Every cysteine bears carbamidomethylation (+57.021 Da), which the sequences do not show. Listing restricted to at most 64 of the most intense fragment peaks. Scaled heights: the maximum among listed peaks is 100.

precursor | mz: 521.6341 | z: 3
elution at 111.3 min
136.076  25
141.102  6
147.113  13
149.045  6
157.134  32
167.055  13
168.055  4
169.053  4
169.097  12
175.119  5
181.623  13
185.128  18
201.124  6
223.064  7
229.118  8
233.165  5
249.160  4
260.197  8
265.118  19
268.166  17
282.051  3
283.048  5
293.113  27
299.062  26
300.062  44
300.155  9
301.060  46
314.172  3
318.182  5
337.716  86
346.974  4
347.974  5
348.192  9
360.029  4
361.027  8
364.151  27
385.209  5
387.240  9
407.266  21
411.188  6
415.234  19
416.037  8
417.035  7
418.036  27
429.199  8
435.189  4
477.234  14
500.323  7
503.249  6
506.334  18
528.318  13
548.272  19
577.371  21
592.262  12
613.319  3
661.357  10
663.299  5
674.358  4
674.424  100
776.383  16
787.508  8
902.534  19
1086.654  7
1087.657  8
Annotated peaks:
147.113  y1
260.197  y2
407.266  y3
506.334  y4
577.371  y5
674.424  y6
337.716  y6++
787.508  y7
902.534  y8
1086.654  y10
185.128  b2
348.192  b3
477.234  b4
548.272  b5
661.357  b6
776.383  b7
157.134  a2
141.102  int. PA-CO
169.097  int. PA
201.124  int. LD-CO
229.118  int. LD
265.118  int. YE-CO
268.166  int. PAV
293.113  int. YE
300.155  int. ALD
314.172  int. EAL
318.182  int. AVF
364.151  int. YEA
415.234  int. PAVF
429.199  int. EALD
528.318  int. PAVFL
136.076  imm Y
1087.657  y10 13C
Match: ALYEALDLPAVFLK [secure, 99%]
PTMs: none
Monoisotopic mass: 1561.8756 Da
Bond coverage: 12 of 13
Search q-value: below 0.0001
Observed mass: 1561.880 Da

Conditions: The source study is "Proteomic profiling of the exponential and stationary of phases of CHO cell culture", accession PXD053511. Taxonomy: Cricetulus griseus. The protease here was trypsin. How were the spectra acquired? On Orbitrap Eclipse, using HCD.